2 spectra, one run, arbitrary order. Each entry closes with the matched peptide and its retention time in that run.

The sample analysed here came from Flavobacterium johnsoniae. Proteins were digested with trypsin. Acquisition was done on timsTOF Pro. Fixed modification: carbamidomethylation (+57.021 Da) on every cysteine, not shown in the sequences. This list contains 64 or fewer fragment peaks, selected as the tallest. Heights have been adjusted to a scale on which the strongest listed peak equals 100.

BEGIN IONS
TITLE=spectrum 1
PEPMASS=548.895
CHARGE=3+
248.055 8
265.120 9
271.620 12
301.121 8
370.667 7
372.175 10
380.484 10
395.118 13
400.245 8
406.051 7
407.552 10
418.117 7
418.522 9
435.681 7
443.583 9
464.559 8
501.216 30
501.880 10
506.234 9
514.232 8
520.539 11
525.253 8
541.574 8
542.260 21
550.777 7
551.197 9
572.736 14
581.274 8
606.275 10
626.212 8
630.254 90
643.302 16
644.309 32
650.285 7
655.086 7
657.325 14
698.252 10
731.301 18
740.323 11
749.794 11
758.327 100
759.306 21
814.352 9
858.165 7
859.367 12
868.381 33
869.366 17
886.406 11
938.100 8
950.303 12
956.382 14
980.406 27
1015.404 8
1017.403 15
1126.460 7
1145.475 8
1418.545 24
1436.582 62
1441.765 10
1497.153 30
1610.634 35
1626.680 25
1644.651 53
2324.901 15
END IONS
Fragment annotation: 542.260 y4; 643.302 y5; 758.327 y6; 886.406 y7; 572.736 y9++; 1436.582 y11; 501.216 b4; 630.254 b5; 759.306 b6; 749.794 b12++; 740.323 y6-H2O; 370.667 y6-H2O++; 868.381 y7-H2O; 869.366 y7-NH3; 1126.460 y9-H2O; 1418.545 y11-H2O; 731.301 a6; 551.197 int YEEE
Matches:
* AHYEEEQDTEEHK | almost certain
RT: 7.8 min

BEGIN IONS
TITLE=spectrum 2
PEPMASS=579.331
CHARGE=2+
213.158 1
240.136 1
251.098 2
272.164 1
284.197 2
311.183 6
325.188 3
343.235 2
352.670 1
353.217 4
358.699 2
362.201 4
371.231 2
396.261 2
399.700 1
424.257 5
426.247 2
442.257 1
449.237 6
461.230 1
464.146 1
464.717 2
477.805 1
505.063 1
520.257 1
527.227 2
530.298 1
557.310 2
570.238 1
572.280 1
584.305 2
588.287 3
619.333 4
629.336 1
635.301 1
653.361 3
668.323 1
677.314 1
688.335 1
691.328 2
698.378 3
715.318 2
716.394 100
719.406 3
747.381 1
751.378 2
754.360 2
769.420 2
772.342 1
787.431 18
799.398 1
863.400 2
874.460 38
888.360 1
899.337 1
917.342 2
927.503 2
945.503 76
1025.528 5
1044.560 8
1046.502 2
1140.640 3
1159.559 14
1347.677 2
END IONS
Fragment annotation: 362.201 y4; 449.237 y5; 619.333 y7; 716.394 y8; 358.699 y8++; 787.431 y9; 874.460 y10; 945.503 y11; 1044.560 y12; 213.158 b2; 284.197 b3; 371.231 b4; 698.378 y8-H2O; 769.420 y9-H2O; 927.503 y11-H2O; 353.217 b4-H2O; 424.257 b5-H2O; 343.235 a4
Matches:
* IVASAPGLSSAGK | almost certain
RT: 23.3 min